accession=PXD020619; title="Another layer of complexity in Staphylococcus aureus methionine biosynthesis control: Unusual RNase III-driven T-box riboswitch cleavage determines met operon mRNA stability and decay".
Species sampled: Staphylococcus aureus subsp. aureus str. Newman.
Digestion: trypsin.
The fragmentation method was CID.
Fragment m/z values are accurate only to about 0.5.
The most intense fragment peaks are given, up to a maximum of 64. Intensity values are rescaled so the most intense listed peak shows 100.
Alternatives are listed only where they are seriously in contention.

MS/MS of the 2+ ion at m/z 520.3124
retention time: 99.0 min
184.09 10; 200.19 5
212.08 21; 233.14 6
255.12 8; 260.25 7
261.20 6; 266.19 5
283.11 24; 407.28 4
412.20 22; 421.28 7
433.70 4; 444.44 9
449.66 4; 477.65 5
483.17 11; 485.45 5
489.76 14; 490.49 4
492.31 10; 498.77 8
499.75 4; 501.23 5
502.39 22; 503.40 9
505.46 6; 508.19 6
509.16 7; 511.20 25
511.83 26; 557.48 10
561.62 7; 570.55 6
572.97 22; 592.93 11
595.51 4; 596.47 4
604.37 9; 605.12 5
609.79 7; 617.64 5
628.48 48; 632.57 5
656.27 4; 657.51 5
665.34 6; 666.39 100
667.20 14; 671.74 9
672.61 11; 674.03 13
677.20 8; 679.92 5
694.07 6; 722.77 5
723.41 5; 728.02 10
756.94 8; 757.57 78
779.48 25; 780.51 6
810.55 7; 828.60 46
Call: (+26.02)-NAAEAIAILK
Confidence in the match: 85%
Modified residues: an acetaldehyde adduct on the N-terminus; Explained intensity: 40%; Bonds covered: 6 of 9; Source protein: Large ribosomal subunit protein uL22 (rplV, A6QJ87); Protein's organism: Staphylococcus aureus; Measured neutral mass: 1038.610 Da
Fragment annotation: [(184.09, "a2"), (212.08, "b2"), (255.12, "a3"), (260.25, "y2"), (266.19, "b3-NH3"), (283.11, "b3"), (412.20, "b4"), (444.44, "y4"), (483.17, "b5"), (511.20, "p-H2O++"), (557.48, "y5"), (628.48, "y6"), (757.57, "y7"), (810.55, "y8-H2O"), (828.60, "y8")]